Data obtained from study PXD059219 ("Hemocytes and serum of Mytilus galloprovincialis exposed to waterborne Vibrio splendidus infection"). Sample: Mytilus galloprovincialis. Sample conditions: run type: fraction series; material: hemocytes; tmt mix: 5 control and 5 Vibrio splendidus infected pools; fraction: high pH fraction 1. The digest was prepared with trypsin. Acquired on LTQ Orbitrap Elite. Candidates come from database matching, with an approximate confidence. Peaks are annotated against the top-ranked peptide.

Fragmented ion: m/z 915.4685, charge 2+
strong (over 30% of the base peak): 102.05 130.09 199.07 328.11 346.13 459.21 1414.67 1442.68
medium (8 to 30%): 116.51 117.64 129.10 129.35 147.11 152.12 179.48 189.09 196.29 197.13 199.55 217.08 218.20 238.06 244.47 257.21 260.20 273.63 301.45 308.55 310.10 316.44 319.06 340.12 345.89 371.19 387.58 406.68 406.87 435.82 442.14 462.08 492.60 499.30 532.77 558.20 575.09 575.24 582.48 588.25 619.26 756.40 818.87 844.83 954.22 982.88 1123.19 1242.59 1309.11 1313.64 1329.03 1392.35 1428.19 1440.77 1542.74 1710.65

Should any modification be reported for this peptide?
Yes, it bears acetylation on the N-terminus.

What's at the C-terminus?
That is lysine (K).

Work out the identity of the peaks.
{"y1+ +K": 147.11, "y2+ +L": 260.20, "b2+ +(+42.01)-SS": 217.08, "b3+ +E": 346.13, "b4+ +L": 459.21, "b5+ +E": 588.25, "b10+": 1242.59, "b11+ +A": 1313.64, "b12+ +E": 1442.68, "y1-H2O+": 129.10, "y1-NH3+": 130.09, "b2-H2O+": 199.07, "b3-H2O+": 328.11, "a1+": 102.05, "a2+": 189.09, "int LEQ": 371.19}

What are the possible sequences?
(+42.01)-SSELEQLRQEAEQLK - 0.99

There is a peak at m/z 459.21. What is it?
The annotation at m/z 459.21 is b4+, which stands for the first 4 residues (SSEL), charge 1+.

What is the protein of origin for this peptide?
Uncharacterized protein (MGAL_10B069529, A0A8B6HE35), residues 2 to 16.

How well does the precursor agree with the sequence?
Since the calculated m/z is 915.4656, the error works out to +3.2 ppm.